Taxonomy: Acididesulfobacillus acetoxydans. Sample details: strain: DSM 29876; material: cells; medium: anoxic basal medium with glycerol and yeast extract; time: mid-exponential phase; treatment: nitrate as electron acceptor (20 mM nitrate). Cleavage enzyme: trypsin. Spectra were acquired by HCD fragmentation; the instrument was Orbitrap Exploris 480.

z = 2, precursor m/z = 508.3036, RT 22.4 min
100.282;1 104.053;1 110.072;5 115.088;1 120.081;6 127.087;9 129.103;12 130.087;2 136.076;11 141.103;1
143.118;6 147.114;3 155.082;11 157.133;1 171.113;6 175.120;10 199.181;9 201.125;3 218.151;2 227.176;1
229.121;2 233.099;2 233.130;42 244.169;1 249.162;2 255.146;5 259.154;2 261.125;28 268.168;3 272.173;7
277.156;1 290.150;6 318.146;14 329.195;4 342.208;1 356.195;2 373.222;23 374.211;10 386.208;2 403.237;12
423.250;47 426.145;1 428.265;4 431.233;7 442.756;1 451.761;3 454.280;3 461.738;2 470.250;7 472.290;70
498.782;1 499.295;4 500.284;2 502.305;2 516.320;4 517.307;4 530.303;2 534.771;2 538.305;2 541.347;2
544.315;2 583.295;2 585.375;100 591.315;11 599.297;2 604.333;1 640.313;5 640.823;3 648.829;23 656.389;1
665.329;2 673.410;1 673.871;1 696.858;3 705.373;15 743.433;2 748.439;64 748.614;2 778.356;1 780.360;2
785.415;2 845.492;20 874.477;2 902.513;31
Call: LGPYLVTPR
Confidence: 99%
Mods: none
Chemical formula: C48H78N12O12
Calculated mass: 1014.5862 Da
Error: +6.3 ppm
Share of listed intensity explained: 76%
From protein: Cobalt-precorrin-3B C(17)-methyltransferase (DEACI_2577, A0A8S0XC25)
Residues: 217-225
Species: Acididesulfobacillus acetoxydans
Stretches of unproven order: none
Interpreted peaks: {"y1": 175.120, "y2": 272.173, "y3": 373.222, "y4": 472.290, "y5": 585.375, "y6": 748.439, "y7": 845.492, "y7^2": 423.250, "y8": 902.513, "y8^2": 451.761, "b2": 171.113, "b3": 268.168, "b4": 431.233, "b5": 544.315, "y2-NH3": 255.146, "y3-NH3": 356.195, "y4-H2O": 454.280, "y8-H2O^2": 442.756, "a2": 143.118, "a4": 403.237, "a5": 516.320, "precursor-H2O^2": 499.295, "internal GP-CO": 127.087, "internal GP": 155.082, "internal VT": 201.125, "internal PY-CO": 233.130, "internal YL-CO": 249.162, "internal PY": 261.125, "internal YL": 277.156, "internal GPY": 318.146, "internal PYL": 374.211, "Y immonium": 136.076}